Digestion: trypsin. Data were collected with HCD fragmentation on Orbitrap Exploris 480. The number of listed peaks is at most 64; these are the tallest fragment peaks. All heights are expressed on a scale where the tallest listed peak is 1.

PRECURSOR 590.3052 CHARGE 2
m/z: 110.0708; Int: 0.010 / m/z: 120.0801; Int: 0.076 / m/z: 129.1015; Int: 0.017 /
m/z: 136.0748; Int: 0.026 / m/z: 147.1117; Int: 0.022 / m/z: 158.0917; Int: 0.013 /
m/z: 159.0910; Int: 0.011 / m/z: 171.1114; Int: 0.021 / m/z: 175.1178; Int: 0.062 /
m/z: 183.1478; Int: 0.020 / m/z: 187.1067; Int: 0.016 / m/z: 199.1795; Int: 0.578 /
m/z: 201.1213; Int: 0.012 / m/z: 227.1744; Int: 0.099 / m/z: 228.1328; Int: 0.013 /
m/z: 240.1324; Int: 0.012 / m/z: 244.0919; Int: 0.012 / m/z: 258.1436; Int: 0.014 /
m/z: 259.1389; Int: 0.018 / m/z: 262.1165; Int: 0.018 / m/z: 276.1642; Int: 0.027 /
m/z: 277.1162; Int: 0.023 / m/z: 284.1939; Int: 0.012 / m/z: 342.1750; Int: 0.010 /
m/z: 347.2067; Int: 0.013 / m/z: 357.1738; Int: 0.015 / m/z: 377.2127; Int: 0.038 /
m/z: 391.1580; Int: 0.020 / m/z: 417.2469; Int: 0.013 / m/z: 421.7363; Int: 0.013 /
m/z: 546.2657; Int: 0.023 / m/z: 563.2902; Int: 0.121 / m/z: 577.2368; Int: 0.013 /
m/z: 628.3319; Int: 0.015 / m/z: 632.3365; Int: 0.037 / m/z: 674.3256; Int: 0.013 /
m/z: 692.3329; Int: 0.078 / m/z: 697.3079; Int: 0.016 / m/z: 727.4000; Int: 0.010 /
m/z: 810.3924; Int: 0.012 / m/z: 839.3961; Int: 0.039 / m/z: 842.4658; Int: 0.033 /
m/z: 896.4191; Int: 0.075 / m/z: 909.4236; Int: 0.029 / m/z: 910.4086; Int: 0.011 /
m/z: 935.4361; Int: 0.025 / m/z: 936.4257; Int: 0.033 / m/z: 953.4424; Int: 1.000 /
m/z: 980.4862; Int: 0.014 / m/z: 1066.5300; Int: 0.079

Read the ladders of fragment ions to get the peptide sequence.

The precursor appears at m/z 590.3052 with charge 2+; its neutral mass is 1178.596 Da.

Reading the y ions from the C-terminus, with water plus a proton (19.018) as the start:
y1 175.1178: +156.1000 = R
y2 276.1642: +101.0464 = T
y3 377.2127: +101.0485 = T
y4 563.2902: +186.0775 = W
y5 692.3329: +129.0427 = E
y6 839.3961: +147.0632 = F
y7 896.4191: +57.0230 = G
y8 953.4424: +57.0233 = G
y9 1066.5300: +113.0876 = L/I
MH+ minus the last y ion: 113.07 = L/I

b series | from N-terminus | start H+ (1.007):
b2 227.1744: +226.1671 = a gap consistent with L/I + L/I
b3 284.1939: +57.0195 = G

LIGGFEWTTR, calculated mass 1178.608 Da, is the peptide that was matched. Caveat: nothing in these steps tells L from I.

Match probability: 0.90
Fragment annotation: {"120.08": "imm F", "158.09": "y1-NH3", "159.09": "imm W", "171.11": "internal IG", "175.12": "y1", "199.18": "a2", "227.17": "b2", "228.13": "internal IGG", "259.14": "y2-NH3", "262.12": "internal GGF", "276.16": "y2", "277.12": "internal FE", "284.19": "b3", "377.21": "y3", "391.16": "internal GGFE", "546.27": "y4-NH3", "563.29": "y4", "674.33": "y5-H2O", "692.33": "y5", "839.40": "y6", "896.42": "y7", "935.44": "y8-H2O", "936.43": "y8-NH3", "953.44": "y8", "1066.53": "y9"}